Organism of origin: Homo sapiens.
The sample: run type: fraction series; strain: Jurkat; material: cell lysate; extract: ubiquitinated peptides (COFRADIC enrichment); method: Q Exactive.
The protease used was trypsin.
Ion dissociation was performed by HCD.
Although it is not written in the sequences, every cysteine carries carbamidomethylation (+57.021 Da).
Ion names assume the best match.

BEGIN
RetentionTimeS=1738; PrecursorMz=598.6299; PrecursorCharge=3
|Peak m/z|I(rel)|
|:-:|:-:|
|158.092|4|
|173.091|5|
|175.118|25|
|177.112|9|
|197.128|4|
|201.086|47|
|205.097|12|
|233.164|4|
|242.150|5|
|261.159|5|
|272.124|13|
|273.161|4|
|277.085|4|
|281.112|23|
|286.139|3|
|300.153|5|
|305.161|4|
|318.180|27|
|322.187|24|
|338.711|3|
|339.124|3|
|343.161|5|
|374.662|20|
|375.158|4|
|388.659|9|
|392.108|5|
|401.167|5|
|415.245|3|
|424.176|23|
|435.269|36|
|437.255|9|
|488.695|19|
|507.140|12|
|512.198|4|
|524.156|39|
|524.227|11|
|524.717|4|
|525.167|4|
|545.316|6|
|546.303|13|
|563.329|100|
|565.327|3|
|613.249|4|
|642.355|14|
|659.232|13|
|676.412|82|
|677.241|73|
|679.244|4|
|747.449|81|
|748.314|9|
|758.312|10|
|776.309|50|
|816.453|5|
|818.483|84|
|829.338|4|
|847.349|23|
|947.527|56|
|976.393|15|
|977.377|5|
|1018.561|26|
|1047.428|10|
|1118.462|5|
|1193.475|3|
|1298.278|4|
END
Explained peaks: 175.118: y1, 322.187: y2, 435.269: y3, 563.329: y4, 676.412: y5, 338.711: y5 2+, 747.449: y6, 818.483: y7, 947.527: y8, 1018.561: y9, 277.085: b2, 392.108: b3, 507.140: b4, 677.241: b5, 339.124: b5 2+, 776.309: b6, 388.659: b6 2+, 847.349: b7, 424.176: b7 2+, 976.393: b8, 488.695: b8 2+, 1047.428: b9, 1118.462: b10, 158.092: y1-NH3, 305.161: y2-NH3, 545.316: y4-H2O, 546.303: y4-NH3, 659.232: b5-H2O, 829.338: b7-H2O, 748.314: a6, 173.091: int(AE-CO), 201.086: int(AE), 233.164: int(IF-CO), 242.150: int(IQ), 261.159: int(IF), 272.124: int(AEA), 286.139: int(DK[Acetyl]), 300.153: int(VAE), 343.161: int(AEAA), 401.167: int(DDK[Acetyl])
Putative IDs:
1) M[Oxidation]EDDK[Acetyl]VAEAAIQIFR [0.60]
2) [Acetyl]-M[Oxidation]EDDKVAEAAIQIFR [0.40]
The doubt is over which residue is modified.
Source protein: Sister chromatid cohesion protein PDS5 homolog A (PDS5A, Q29RF7)
Organism: Homo sapiens
Measured neutral mass: 1792.868 Da